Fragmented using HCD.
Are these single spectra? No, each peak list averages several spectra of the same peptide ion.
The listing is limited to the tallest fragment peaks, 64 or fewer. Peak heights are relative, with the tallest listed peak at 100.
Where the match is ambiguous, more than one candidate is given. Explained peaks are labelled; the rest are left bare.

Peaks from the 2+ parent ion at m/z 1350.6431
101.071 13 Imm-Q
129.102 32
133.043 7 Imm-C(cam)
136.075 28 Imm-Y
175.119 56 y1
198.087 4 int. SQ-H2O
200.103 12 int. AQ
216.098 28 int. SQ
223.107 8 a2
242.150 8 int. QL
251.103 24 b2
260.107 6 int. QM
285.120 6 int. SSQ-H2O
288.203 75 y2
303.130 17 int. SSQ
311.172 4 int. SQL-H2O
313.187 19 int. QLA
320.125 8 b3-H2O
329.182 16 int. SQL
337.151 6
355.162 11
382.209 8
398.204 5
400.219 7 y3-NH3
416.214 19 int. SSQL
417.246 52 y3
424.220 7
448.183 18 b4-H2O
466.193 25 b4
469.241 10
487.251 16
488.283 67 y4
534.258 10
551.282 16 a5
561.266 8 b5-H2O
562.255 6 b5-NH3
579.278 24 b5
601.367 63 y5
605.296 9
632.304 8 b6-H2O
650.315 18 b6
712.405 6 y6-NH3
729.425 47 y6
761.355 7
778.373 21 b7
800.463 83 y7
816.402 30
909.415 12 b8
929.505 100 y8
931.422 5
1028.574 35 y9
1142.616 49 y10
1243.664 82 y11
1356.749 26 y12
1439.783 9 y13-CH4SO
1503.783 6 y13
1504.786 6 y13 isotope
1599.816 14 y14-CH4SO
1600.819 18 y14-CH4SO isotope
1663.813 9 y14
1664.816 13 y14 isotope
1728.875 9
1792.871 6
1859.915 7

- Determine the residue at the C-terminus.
  Arginine, symbol R.

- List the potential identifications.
  YSSQLAQMQC[Carbamidomethyl]M[Oxidation]ITNVEAQLAEIR 0.99

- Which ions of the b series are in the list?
  b2, b4, b5, b6, b7 and b8.

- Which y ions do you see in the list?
  y1, y2, y3, y4, y5, y6, y7, y8, y9, y10, y11, y12, y13 and y14.

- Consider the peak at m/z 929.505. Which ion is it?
  Assignment for m/z 929.505: y8, i.e. the last 8 residues (EAQLAEIR), charge 1+.

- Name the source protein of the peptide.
  Keratin, type I cuticular Ha2 (KRT32, Q14532), residues 347 to 369; the same sequence is also encoded elsewhere (other genes: 1).